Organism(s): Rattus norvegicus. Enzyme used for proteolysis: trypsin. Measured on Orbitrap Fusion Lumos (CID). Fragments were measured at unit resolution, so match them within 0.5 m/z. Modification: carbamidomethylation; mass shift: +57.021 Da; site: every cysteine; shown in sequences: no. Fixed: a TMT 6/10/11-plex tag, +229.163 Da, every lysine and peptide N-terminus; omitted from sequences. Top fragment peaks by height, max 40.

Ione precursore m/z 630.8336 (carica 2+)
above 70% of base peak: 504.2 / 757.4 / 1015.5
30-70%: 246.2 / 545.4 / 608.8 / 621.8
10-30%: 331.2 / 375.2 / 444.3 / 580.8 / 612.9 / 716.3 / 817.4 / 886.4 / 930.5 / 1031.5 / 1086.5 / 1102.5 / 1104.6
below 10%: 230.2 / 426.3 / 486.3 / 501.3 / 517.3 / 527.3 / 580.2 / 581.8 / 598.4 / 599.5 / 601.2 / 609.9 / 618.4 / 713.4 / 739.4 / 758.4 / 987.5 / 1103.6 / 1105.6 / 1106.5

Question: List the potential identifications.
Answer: TLTPDEEAR, 99%

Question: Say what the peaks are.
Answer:
246.2,y2
331.2,b1
375.2,y3
426.3,b2-H2O
444.3,b2
486.3,y4-H2O
504.2,y4
517.3,a3
527.3,b3-H2O
545.4,b3
601.2,y5-H2O
621.8,precursor-H2O++
716.3,y6
739.4,b5-H2O
757.4,b5
758.4,b5 isotope
817.4,y7
886.4,b6
930.5,y8
987.5,a7
1015.5,b7
1086.5,b8

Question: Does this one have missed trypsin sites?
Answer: No site was missed.

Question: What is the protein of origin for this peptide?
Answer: L-lactate dehydrogenase A chain (Ldha, P04642), residues 307 to 315; the same sequence is also encoded elsewhere (other genes: 2).